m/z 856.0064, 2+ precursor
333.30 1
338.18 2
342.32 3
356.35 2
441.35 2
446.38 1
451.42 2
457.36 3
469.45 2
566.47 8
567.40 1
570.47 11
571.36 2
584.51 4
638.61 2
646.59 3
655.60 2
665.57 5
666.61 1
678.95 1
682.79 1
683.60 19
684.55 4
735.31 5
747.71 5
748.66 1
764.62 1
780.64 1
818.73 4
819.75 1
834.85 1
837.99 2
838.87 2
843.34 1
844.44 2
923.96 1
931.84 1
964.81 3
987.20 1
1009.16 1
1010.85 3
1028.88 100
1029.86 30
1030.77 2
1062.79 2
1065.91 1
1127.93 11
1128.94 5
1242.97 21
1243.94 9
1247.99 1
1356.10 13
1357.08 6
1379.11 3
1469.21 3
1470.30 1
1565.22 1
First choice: EIIIDVPLATSLIWK
Probability correct: 99%
Calculated mass: 1709.9968 Da
Intensity explained: 84%
Cleavages seen: 9 of 14
Measured neutral mass: 1709.998 Da
Order not shown by the fragments: E1-I2, P7-L8, S11-I13, W14-K15
Marked peaks:
- y5, 646.59
- y6, 747.71
- y7, 818.73
- y9, 1028.88
- y10, 1127.93
- y11, 1242.97
- y12, 1356.10
- y13, 1469.21
- y13^2, 735.31
- b3, 356.35
- b5, 584.51
- b6, 683.60
- b9, 964.81
- b13, 1379.11
- y9-H2O, 1010.85
- b5-H2O, 566.47
- b6-H2O, 665.57
- a6, 655.60
- b5-H2O+i, 567.40
- b6-H2O+i, 666.61
- b6+i, 684.55
- y6+i, 748.66
- y7+i, 819.75
- y9+i, 1029.86
- y10+i, 1128.94
- y11+i, 1243.94
- y12+i, 1357.08
- y13+i, 1470.30

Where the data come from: The sample was taken from Selaginella moellendorffii. Sample details: run type: fraction series; material: green tissue; extract: native protein extract, size exclusion chromatography; fraction: SEC fraction 23. Proteolytic enzyme: trypsin. Mass spectrometer: Orbitrap Fusion Lumos. Expect fragment mass errors of up to 0.5 m/z.